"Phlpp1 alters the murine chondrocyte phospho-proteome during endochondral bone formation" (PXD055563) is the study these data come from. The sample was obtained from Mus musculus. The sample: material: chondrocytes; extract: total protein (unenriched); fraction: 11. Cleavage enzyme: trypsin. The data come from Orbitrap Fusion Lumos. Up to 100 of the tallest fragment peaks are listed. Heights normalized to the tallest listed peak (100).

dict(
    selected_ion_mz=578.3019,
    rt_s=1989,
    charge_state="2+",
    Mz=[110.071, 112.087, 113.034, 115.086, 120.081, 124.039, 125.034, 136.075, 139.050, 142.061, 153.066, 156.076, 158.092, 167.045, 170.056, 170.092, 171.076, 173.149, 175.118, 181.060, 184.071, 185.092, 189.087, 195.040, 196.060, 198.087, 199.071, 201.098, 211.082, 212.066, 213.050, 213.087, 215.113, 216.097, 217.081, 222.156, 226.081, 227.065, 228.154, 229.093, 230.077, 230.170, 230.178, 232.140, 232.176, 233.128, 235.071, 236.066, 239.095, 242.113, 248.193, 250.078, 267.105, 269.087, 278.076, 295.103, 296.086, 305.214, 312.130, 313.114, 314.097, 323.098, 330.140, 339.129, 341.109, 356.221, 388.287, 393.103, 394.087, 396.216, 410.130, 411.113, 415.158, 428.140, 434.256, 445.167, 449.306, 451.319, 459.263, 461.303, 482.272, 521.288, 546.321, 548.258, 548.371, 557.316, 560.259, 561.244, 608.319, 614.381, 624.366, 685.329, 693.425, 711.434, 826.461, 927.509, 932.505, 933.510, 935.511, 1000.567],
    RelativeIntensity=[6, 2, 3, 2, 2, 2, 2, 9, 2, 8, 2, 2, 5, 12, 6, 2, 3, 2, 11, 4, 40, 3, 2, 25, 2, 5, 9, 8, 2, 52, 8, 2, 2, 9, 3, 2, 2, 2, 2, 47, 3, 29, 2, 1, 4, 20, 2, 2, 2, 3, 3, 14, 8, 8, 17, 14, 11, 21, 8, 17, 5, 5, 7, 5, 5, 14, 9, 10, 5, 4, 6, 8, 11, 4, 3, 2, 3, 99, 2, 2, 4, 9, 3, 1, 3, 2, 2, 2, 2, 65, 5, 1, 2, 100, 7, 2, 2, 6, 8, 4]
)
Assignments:
- 451.32: y_1 +K[+304.2071]
- 614.38: y_2 +Y
- 711.43: y_3 +P
- 826.46: y_4 +D
- 927.51: y_5 +T
- 229.09: b_2 +NN
- 330.14: b_3 +T
- 445.17: b_4 +D
- 693.43: y_3-H2O
- 211.08: b_2-H2O
- 212.07: b_2-NH3
- 312.13: b_3-H2O
- 313.11: b_3-NH3
- 428.14: b_4-NH3
- 201.10: a_2
- 185.09: int(DP-CO)
- 189.09: int(TD-CO)
- 198.09: int(NT-H2O)
- 199.07: int(TD-H2O)
- 213.09: int(DP)
- 216.10: int(NT)
- 217.08: int(TD)
- 136.08: imm. Y
- 305.21: cleaved tag
Rank 1: NNTDPYK[+304.2071] [very strong, 99%]
Modified residues: a TMTpro tag on K7; Formula: C44[13C]7H79N11[15N]2O17; Error: +0.0 ppm; Intensity explained: 52%; Backbone bonds with an ion: 5 of 6; From protein: Nuclear pore complex protein Nup93 (Nup93, Q8BJ71); Protein positions: 381-387; Neutral mass: 1154.589 Da; Order not shown by the fragments: none